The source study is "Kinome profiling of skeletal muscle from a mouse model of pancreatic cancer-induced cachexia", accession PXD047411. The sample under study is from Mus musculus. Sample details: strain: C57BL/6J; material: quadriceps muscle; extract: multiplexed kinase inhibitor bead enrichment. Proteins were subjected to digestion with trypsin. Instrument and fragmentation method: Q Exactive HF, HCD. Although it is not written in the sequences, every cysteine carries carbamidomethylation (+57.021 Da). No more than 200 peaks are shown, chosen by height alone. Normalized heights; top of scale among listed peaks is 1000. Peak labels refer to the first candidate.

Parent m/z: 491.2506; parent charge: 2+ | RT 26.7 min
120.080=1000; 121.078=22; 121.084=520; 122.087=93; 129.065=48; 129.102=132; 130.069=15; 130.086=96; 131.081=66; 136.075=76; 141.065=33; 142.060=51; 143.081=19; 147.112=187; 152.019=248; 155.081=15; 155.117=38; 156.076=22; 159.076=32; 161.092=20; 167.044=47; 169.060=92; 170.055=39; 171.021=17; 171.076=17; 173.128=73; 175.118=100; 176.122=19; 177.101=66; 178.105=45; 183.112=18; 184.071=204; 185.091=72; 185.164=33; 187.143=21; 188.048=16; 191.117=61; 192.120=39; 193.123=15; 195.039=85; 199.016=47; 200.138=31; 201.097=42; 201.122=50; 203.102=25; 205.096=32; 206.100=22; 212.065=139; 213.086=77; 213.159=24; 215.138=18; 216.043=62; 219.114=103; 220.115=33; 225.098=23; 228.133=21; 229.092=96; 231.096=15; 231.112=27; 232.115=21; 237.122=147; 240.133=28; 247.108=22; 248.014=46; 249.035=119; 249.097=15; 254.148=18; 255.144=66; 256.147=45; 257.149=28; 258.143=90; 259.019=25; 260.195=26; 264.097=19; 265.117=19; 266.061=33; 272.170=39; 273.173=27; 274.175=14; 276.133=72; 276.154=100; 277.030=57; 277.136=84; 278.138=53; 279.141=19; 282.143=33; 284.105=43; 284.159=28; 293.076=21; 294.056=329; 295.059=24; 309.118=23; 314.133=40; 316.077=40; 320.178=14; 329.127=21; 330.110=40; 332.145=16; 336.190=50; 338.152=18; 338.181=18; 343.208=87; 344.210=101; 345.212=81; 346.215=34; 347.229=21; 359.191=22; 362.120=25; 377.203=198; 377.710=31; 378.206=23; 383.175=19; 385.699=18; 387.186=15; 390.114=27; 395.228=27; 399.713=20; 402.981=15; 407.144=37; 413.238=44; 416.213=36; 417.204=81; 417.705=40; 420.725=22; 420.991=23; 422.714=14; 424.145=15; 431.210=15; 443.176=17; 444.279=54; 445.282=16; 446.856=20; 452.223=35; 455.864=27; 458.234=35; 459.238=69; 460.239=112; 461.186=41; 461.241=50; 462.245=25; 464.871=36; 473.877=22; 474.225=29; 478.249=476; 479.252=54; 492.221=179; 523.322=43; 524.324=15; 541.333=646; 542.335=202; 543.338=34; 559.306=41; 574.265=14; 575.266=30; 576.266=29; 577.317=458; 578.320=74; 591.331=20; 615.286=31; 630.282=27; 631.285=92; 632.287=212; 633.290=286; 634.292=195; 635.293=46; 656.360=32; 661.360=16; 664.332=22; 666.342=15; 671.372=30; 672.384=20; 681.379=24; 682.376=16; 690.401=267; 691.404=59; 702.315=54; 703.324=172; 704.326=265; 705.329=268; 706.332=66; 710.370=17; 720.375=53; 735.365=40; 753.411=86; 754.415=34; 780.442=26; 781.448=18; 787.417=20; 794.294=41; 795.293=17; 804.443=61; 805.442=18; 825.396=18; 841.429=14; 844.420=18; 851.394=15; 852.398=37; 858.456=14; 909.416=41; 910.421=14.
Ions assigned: 147.112 (y_1 +K), 260.195 (y_2 +L), 347.229 (y_3 +S), 444.279 (y_4 +P), 541.333 (y_5 +P), 656.360 (y_6 +D), 753.411 (y_7 +P), 229.092 (b_2 +NN), 129.102 (y_1-H2O), 130.086 (y_1-NH3), 523.322 (y_5-H2O), 212.065 (b_2-NH3), 309.118 (b_3-NH3), 424.145 (b_4-NH3), 201.097 (a_2), 445.282 (y_4 M+1), 524.324 (y_5-H2O M+1), 542.335 (y_5 M+1), 543.338 (y_5 M+2), 754.415 (y_7 M+1)
Suggested sequence: NNPDPPSLK
Match confidence: 0.90
PTMs: none; Calculated mass: 980.4927 Da; Intensity explained: 14%; Cleavages seen: 7 of 8; Protein: Myosin light chain kinase 2, skeletal/cardiac muscle (Mylk2, Q8VCR8); Residues: 61-69; Species: Mus musculus; Stretches of unproven order: none